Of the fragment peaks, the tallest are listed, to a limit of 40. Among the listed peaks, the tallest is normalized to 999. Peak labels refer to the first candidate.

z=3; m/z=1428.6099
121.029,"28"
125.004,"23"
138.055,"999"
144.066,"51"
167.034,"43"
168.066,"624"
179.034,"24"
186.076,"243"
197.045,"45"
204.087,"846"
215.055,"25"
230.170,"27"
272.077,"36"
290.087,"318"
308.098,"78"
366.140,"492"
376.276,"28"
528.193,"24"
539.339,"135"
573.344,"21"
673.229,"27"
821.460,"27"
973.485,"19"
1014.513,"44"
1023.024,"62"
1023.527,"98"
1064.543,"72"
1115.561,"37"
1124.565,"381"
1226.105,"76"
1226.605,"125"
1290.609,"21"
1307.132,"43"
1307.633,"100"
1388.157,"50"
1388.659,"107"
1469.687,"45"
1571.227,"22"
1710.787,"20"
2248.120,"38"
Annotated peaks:
376.276: y1+
539.339: y2+
973.485: y6+
573.344: b3+
821.460: b5+
1307.633: y9-H2O+
138.055: HexNAc fragment
144.066: HexNAc fragment
168.066: HexNAc-2H2O
186.076: HexNAc-H2O
204.087: HexNAc
290.087: NeuGc-H2O
308.098: NeuGc
366.140: HexHexNAc
528.193: Hex2HexNAc
1023.024: Y0++
1124.565: Y1++
1226.105: Y2++
1307.132: Y3++
1388.157: Y4++
2248.120: Y1+
230.170: whole tag
1023.527: Y0++ isotope
1226.605: Y2++ isotope
1388.659: Y4++ isotope
Best candidate: (+229.16)-LTEFTHN(+2236.76)STMDYK(+229.16) isolated at M+2
Match confidence: fairly confident, 90%
Formula: C169[13C]8H279N25[15N]2O91S
Monoisotopic mass: 4280.7964 Da
Matched intensity: 91%
Cleavages seen: 5 of 12
Source protein: Complement factor H (Cfh, P06909)
Residues: 767-779
Organism: Mus musculus
Measured neutral mass: 4282.808 Da (M+2 peak)

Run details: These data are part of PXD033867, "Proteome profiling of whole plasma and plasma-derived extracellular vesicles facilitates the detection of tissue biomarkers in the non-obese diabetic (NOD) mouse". Species of origin: Mus musculus. Enzyme used for proteolysis: trypsin. Setup: Q Exactive HF, HCD.